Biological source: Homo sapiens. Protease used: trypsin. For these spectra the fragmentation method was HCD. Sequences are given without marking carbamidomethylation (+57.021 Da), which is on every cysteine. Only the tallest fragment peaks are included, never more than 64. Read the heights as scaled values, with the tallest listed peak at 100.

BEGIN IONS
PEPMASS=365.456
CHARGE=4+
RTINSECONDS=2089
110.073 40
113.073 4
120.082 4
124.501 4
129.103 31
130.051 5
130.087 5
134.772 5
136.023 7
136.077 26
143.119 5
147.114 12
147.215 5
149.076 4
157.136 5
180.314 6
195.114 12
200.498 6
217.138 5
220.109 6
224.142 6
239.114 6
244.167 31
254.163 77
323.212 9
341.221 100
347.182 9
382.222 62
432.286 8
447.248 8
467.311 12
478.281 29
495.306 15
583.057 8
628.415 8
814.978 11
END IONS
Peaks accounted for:
- 147.114: y1
- 244.167: y2
- 341.221: y3
- 478.281: y4
- 254.163: b2
- 382.222: b3
- 495.306: b4
- 129.103: y1-H2O
- 130.087: y1-NH3
- 323.212: y3-H2O
- 467.311: a4
- 195.114: int(PP)
- 110.073: imm H
Hits:
* RPQLMQQVHPPK (very high)
PTMs: none
Chemical formula: C64H107N21O16S
Explained intensity: 73%
Backbone bonds with an ion: 7 of 11
Source protein: Membrane-bound transcription factor site-1 protease (MBTPS1, Q14703)
Protein positions: 1037-1048
Protein's organism: Homo sapiens
Stretches of unproven order: R1-P2, M5-V8